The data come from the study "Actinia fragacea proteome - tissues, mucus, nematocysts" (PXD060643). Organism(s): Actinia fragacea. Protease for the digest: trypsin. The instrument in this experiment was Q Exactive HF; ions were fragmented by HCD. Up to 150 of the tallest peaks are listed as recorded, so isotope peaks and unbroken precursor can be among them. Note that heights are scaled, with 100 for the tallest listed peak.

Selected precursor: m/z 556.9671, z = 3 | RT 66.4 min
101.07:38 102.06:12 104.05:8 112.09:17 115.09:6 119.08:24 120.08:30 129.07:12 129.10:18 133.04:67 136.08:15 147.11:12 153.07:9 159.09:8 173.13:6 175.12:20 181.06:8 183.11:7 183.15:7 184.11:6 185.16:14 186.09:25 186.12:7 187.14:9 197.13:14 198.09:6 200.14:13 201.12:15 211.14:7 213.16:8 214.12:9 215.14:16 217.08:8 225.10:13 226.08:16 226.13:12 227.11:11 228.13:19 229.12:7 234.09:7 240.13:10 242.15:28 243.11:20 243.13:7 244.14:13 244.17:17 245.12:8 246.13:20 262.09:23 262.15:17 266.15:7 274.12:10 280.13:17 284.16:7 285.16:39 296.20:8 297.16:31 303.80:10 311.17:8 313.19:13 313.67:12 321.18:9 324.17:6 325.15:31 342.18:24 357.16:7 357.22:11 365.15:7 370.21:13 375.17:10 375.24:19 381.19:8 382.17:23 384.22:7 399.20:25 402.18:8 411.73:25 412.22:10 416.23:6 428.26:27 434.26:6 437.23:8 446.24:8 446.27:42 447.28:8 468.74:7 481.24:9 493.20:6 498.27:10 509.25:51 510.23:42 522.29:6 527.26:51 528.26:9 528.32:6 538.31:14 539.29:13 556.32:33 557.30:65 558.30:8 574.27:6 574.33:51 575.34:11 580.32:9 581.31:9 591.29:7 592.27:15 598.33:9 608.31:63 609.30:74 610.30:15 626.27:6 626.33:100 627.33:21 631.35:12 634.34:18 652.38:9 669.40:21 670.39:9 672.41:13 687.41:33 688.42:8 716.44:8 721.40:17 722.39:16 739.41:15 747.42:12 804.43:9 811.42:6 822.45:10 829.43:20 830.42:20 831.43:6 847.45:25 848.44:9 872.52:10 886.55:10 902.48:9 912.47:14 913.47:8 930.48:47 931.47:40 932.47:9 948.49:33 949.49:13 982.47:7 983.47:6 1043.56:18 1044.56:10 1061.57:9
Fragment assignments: 175.12 y1 +R, 262.15 y2 +S, 375.24 y3 +L, 446.27 y4 +A, 574.33 y5 +Q, 687.41 y6 +L, 847.45 y7 +C(+57.02), 930.48 y8 +T(-18.01), 1043.56 y9 +I, 522.29 y9++, 243.11 b2 +QN, 342.18 b3 +V, 399.20 b4 +G, 527.26 b5 +Q, 626.33 b6 +V, 739.41 b7 +I, 822.45 b8 +T(-18.01), 982.47 b9 +C(+57.02), 244.14 y2-H2O, 245.12 y2-NH3, 357.22 y3-H2O, 428.26 y4-H2O, 669.40 y6-H2O, 670.39 y6-NH3, 829.43 y7-H2O, 830.42 y7-NH3, 912.47 y8-H2O, 225.10 b2-H2O, 226.08 b2-NH3, 324.17 b3-H2O, 325.15 b3-NH3, 381.19 b4-H2O, 382.17 b4-NH3, 509.25 b5-H2O, 510.23 b5-NH3, 608.31 b6-H2O, 609.30 b6-NH3, 721.40 b7-H2O, 722.39 b7-NH3, 804.43 b8-H2O, 101.07 a1, 598.33 a6, 173.13 int LS-CO, 183.11 int LS-H2O, 185.16 int VI-CO, 186.09 int GQ, 186.12 int NV-CO, 197.13 int IT(-18.01), 200.14 int QV-CO, 201.12 int LS, 213.16 int VI, 214.12 int NV, 228.13 int QV, 242.15 int LQ, 246.13 int C(+57.02)L-CO, 274.12 int C(+57.02)L, 285.16 int VGQ, 296.20 int VIT(-18.01), 313.19 int LQA, 357.16 int IT(-18.01)C(+57.02), 384.22 int VGQV, 402.18 int C(+57.02)LQ, 112.09 immonium R-NH3, 133.04 immonium C(cam), 447.28 y4 13C, 528.26 b5 13C, 575.34 y5 13C, 610.30 b6-NH3 13C, 627.33 b6 13C, 688.42 y6 13C, 831.43 y7-NH3 13C, 848.44 y7 13C, 913.47 y8-H2O 13C, 1044.56 y9 13C
Rank 1: QNVGQVIT(-18.01)C(+57.02)LQALSR
Estimated probability: 0.90
Other possibilities: none
Chemical formula: C70H121N23O22S
Theoretical neutral mass: 1667.8777 Da
Matched intensity: 62%
Bond coverage: 13 of 14
Source protein: Myophilin-like isoform X1 (LOC116302598, A0A6P8IMJ4)
Residues: 120-134
Neutral mass: 1667.879 Da